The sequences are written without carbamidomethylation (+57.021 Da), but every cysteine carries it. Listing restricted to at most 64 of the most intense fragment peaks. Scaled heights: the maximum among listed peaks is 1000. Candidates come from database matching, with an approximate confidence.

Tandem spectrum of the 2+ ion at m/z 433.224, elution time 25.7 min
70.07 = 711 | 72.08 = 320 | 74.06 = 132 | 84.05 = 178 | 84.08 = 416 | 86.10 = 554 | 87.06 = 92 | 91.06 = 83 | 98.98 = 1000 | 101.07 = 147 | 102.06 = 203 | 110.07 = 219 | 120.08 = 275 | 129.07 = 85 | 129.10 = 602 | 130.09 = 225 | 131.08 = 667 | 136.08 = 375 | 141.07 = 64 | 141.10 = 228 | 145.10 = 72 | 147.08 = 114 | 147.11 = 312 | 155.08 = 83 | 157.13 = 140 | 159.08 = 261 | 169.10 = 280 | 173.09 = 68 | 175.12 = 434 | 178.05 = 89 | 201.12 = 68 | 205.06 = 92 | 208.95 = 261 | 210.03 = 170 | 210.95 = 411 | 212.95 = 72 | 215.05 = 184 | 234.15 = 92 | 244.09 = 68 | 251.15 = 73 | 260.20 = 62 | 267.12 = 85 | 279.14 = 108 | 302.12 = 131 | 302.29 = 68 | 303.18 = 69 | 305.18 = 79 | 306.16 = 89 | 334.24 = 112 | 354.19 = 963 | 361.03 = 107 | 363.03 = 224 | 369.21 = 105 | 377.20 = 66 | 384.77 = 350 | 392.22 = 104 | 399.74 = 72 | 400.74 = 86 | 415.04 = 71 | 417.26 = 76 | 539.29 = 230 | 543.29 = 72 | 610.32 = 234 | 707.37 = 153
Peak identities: 147.11 = y1 +K, 234.15 = y2 +S, 305.18 = y3 +A, 392.22 = y4 +S, 539.29 = y5 +F, 610.32 = y6 +A, 707.37 = y7 +P, 354.19 = y7^2+, 159.08 = b2 +SA, 129.10 = y1-H2O, 130.09 = y1-NH3, 141.07 = b2-H2O, 131.08 = a2, 70.07 = immonium P, 84.08 = immonium K-NH3, 120.08 = immonium F
First choice: SAPAFSASK
Confidence in the match: high
Formula: C38H60N10O13 | Calculated mass: 864.4341 Da | Share of listed intensity explained: 40% | Cleavages seen: 7 of 8 | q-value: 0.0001 | Source protein: LsmAD domain-containing protein (Esi_0003_0075, D7FVW6) | Organism: Ectocarpus siliculosus

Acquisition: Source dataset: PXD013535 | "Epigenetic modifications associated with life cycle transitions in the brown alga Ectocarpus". Taxonomy: Ectocarpus siliculosus. The sample: strain: Ec32; material: histones from isolated nuclei; extract: acid-extracted histones, SDS-PAGE gel band, protease digest. The digestion used trypsin. Which instrument and fragmentation? Q Exactive HF-X and HCD.